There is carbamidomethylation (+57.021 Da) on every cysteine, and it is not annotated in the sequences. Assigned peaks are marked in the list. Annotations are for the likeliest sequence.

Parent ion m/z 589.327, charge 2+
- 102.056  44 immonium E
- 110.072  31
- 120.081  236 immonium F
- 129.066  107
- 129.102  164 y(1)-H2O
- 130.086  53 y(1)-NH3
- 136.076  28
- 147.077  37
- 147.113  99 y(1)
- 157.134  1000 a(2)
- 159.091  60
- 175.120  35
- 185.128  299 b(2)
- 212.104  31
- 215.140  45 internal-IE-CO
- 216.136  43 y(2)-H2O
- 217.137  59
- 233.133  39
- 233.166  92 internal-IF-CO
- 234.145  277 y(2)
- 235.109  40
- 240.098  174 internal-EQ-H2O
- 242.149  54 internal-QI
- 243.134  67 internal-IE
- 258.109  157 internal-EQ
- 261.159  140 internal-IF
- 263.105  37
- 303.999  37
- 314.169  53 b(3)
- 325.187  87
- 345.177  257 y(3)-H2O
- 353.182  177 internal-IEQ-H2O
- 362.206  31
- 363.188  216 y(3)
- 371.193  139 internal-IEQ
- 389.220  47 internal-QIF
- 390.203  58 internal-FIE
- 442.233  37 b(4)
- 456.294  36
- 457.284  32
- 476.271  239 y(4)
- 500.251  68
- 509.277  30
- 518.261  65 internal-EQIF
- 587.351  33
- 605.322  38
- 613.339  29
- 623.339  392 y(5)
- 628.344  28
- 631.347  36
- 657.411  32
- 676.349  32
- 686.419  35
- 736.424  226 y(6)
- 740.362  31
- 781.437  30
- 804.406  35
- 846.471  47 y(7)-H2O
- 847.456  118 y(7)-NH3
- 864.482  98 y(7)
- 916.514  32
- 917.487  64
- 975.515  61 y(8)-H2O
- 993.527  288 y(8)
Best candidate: AIEQIFIESK
Confidence: 0.99
Monoisotopic mass: 1176.6390 Da
Bonds covered: 8 of 9
From protein: tRNA uridine 5-carboxymethylaminomethyl modification enzyme MnmG (gidA, A0AAI8MMJ9)
Position in protein: 541-550
Taxon: Helicobacter cinaedi
Precursor neutral mass: 1176.639 Da
Stretches of unproven order: A1-I2

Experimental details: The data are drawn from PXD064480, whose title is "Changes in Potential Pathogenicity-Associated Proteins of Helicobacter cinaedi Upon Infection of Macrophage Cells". The material is from Helicobacter cinaedi CCUG 18818 = ATCC BAA-847. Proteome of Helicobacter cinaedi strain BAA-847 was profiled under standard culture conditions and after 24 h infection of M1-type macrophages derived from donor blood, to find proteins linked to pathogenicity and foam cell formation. Sample conditions: strain: ATCC BAA-847. Proteins were digested with trypsin. Acquisition instrument: Q Exactive HF.